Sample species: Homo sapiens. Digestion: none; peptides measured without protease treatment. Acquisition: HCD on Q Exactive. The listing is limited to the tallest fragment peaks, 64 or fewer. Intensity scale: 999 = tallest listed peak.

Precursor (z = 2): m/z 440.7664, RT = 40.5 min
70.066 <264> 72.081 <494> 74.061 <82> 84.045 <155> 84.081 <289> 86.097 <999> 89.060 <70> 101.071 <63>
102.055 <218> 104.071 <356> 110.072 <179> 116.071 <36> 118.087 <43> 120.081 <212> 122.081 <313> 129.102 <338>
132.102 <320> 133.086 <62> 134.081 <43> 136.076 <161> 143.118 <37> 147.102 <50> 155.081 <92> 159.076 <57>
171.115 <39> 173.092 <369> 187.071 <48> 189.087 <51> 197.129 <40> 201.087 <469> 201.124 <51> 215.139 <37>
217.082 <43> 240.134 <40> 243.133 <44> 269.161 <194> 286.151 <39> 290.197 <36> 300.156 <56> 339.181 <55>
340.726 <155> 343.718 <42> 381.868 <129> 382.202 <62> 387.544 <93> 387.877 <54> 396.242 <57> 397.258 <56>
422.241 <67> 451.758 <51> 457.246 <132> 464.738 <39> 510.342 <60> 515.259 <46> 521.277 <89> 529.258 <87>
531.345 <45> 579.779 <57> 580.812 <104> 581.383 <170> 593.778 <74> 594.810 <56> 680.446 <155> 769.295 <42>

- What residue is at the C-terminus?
  Leucine or isoleucine, L/I.

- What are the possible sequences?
  AEVALKHL
Confidence: 98%

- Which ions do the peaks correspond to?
  132.102: y1, 269.161: y2, 397.258: y3, 510.342: y4, 581.383: y5, 680.446: y6, 340.726: y6++, 201.087: b2, 300.156: b3, 396.242: y7-H2O++, 173.092: a2, 143.118: internal-VA-CO, 171.115: internal-VA, 72.081: immonium V, 84.045: immonium E-H2O, 84.081: immonium K-NH3, 86.097: immonium L/I, 102.055: immonium E, 110.072: immonium H

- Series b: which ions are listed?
  b2 and b3.

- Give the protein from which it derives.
  RISC-loading complex subunit TARBP2 (TARBP2, Q15633), residues 88 to 95.

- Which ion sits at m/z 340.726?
  The peak at m/z 340.726 is the ion y6++, which here means the last 6 residues (VALKHL), charge 2+.

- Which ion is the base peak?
  The peak at m/z 86.097 is immonium L/I: the immonium ion of leucine or isoleucine.